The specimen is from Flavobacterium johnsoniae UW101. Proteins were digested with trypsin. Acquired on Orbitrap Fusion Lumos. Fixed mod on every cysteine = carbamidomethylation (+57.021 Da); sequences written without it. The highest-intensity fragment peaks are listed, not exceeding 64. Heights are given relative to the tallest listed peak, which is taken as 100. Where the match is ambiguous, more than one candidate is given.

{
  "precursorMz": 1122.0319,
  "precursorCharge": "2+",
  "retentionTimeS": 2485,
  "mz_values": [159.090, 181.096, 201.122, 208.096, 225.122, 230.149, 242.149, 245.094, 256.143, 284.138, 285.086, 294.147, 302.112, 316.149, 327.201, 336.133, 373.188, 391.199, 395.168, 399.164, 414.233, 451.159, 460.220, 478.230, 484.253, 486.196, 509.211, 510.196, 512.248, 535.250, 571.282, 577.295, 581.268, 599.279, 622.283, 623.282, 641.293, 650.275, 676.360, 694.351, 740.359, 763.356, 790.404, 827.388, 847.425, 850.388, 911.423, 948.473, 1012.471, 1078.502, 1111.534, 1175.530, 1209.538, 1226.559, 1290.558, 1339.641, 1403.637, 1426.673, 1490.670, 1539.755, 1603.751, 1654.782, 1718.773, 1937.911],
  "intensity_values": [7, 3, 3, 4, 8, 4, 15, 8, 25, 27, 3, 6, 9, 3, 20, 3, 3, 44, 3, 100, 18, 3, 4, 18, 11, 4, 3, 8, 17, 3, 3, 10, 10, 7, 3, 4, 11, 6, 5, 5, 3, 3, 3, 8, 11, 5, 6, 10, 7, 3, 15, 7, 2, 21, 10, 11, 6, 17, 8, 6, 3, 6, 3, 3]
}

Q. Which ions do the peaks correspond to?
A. 399.164 (PWD internal), 391.199 (y3), 1226.559 (y11-CH4SO), 327.201 (y3-CH4SO), 478.230 (y4), 414.233 (y4-CH4SO), 1426.673 (y13-CH4SO), 512.248 (PWDL internal), 1111.534 (y10-CH4SO), 242.149 (b2), 1339.641 (y12-CH4SO), 847.425 (y8-CH4SO), 641.293 (y5), 1290.558 (y11), 577.295 (y5-CH4SO), 948.473 (y9-CH4SO), 225.122 (b2-NH3), 1490.670 (y13), 1175.530 (y10), 599.279 (PWDLS internal), 1012.471 (y9), 159.090 (W immonium), 1539.755 (y14-CH4SO), 1654.782 (y15-CH4SO), 911.423 (y8), 294.147 (y2), 1403.637 (y12), 676.360 (y6-CH4SO), 623.282 (b5-NH3), 460.220 (y4-H2O), 230.149 (y2-CH4SO), 740.359 (y6), 1603.751 (y14), 316.149 (DLS internal), 1937.911 (y17-CH4SO), 373.188 (y3-H2O), 1718.773 (y15), 790.404 (y7-CH4SO)

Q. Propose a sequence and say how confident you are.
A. IQPWDLSIDYTGNVYSPM[+15.9949]K [secure]

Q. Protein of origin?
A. TonB-dependent receptor, plug (Fjoh_0928, A5FLE9), residues 624 to 642.